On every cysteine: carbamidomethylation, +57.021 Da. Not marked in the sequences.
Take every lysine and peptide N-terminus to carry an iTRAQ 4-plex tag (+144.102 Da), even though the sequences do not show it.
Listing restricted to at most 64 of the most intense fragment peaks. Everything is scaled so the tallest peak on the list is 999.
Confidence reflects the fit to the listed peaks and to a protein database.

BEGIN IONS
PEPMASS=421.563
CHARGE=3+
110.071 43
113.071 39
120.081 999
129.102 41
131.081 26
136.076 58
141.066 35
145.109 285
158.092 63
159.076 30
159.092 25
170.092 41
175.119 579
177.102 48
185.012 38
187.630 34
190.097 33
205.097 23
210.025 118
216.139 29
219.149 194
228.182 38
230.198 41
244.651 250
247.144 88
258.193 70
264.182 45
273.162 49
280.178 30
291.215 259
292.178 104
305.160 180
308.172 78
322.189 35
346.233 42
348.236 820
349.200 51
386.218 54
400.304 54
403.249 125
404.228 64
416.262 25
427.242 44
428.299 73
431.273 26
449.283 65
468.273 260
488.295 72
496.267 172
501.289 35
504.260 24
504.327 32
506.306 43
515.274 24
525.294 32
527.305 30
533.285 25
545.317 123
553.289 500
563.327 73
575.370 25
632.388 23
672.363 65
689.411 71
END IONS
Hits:
1. FGFGFGGTGK, probability 0.99
Modifications: only the fixed ones; Formula: C55[13C]6H87N13[15N]2O14; Calculated mass: 1261.6699 Da; Intensity explained: 62%; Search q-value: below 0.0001; Organism: Mus musculus; Order not shown by the fragments: none
Peak labels:
F immonium	120.081
int. GT-CO	131.081
int. GT-H2O	141.066
tag ion	145.109
int. GT	159.076
int. GF-CO	177.102
int. GF	205.097
y3-H2O 2+	216.139
y4-H2O 2+	244.651
a1	264.182
y5-H2O 2+	273.162
y1	291.215
b1	292.178
y2	348.236
b2	349.200
y3-H2O	431.273
y3	449.283
a3	468.273
y4-H2O	488.295
b3	496.267
y4	506.306
a4	525.294
y5-H2O	545.317
b4	553.289
y5	563.327

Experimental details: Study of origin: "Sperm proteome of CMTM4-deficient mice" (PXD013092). This sample is of Mus musculus origin. The sample: material: sperm; itraq mix: Cmtm4 knockout and wild type. Digestion of the proteins employed trypsin. Instrument for these spectra: Q Exactive.